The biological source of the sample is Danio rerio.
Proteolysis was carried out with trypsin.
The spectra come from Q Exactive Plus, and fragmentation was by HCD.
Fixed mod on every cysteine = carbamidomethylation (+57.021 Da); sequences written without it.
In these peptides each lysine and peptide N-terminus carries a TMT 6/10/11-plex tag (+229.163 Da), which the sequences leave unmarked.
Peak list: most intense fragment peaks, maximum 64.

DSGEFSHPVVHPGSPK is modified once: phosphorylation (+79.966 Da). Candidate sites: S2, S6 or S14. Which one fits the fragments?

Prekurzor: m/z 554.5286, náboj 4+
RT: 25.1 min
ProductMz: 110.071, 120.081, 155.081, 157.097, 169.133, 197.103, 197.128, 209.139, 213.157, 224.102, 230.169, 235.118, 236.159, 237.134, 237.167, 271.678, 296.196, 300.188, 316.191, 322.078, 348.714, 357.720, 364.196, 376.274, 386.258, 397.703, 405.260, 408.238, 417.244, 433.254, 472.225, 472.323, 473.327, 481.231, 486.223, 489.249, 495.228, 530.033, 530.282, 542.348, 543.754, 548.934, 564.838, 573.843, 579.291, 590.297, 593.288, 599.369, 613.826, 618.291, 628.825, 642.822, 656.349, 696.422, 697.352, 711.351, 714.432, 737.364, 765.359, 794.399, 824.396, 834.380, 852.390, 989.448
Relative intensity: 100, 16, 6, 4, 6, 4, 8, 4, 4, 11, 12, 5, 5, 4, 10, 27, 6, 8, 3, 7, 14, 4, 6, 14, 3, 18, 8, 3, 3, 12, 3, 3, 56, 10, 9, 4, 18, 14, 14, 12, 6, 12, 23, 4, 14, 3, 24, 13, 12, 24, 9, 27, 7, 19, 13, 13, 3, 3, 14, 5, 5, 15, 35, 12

S14 is the site: DSGEFSHPVVHPGS(+79.97)PK. b9++ at 593.288, b10++ at 642.822 and b6 at 852.390 can be explained by S14 but not by S6. ion(s): b9++ at 593.288, b10++ at 642.822 and b6 at 852.390 | fits: S14 | does not fit: S2.

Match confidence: 99%
Peak assignments:
110.071	immonium H
473.327	y2
852.390	b6
271.678	y3-H3PO4++
642.822	b10++
593.288	b9++
618.291	b4
564.838	y9-H3PO4++
696.422	y5-H3PO4
397.703	y5++
495.228	b7++
120.081	immonium F
834.380	b6-H2O
765.359	b5
376.274	y1
348.714	y5-H3PO4++
530.282	p-H3PO4++++ isotope
530.033	p-H3PO4++++
711.351	b11++
697.352	y4
599.369	y4-H3PO4
613.826	y9++
230.169	tag ion
542.348	y3-H3PO4
433.254	HPVV internal
989.448	b7
237.167	y2++
486.223	b7-H2O++
197.128	PV internal
300.188	y4-H3PO4++
322.078	PGS(+79.97) internal
155.081	PG internal
296.196	PVV internal
543.754	b8++
169.133	PV-CO internal
824.396	a6
235.118	HP internal
794.399	y5
237.134	VH internal
209.139	VH-CO internal
489.249	b3
417.244	y6-H3PO4++
590.297	a4
737.364	a5